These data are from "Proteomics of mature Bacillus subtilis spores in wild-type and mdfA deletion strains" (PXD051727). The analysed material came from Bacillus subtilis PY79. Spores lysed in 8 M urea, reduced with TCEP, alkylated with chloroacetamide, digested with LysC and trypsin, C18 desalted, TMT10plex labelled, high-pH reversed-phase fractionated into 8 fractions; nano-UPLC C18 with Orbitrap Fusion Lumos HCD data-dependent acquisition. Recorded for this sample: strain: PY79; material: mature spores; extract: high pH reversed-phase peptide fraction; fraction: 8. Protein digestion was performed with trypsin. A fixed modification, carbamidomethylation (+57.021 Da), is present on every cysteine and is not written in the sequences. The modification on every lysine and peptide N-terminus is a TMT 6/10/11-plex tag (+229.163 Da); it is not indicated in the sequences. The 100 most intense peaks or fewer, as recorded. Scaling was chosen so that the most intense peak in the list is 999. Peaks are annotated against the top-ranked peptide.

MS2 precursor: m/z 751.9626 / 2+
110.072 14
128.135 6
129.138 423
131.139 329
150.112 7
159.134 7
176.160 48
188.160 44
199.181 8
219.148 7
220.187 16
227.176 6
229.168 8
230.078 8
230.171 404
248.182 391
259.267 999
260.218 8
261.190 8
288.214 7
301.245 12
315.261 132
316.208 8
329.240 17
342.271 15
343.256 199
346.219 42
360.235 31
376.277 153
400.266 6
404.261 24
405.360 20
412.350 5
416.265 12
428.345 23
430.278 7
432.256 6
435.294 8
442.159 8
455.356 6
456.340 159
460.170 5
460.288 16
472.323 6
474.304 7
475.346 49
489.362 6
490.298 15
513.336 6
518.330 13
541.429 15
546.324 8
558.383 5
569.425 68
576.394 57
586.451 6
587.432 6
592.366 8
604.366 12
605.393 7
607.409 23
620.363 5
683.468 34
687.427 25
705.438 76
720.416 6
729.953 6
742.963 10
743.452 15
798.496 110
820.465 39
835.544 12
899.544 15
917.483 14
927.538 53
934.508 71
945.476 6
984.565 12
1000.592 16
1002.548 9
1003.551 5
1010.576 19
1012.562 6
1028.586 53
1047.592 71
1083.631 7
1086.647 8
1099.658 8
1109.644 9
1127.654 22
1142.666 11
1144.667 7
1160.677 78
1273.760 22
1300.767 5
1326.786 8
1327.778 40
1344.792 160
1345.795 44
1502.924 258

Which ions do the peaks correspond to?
{"376.277": "y1 +K", "475.346": "y2 +V", "576.394": "y3 +T", "705.438": "y4 +E", "820.465": "y5 +D", "934.508": "y6 +N", "1047.592": "y7 +L", "1160.677": "y8 +L", "343.256": "b1 +I", "456.340": "b2 +L", "569.425": "b3 +L", "683.468": "b4 +N", "798.496": "b5 +D", "927.538": "b6 +E", "1028.586": "b7 +T", "1127.654": "b8 +V", "558.383": "y3-H2O", "687.427": "y4-H2O", "917.483": "y6-NH3", "1142.666": "y8-H2O", "1010.576": "b7-H2O", "1109.644": "b8-H2O", "315.261": "a1", "428.345": "a2", "541.429": "a3", "899.544": "a6", "1000.592": "a7", "1099.658": "a8", "742.963": "prec-H2O^2", "743.452": "prec-NH3^2", "1502.924": "prec", "460.170": "internal-NDET", "230.171": "tag ion", "128.135": "tag reporter", "129.138": "tag reporter", "131.139": "tag reporter"}

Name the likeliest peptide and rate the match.
ILLNDETVK - near certain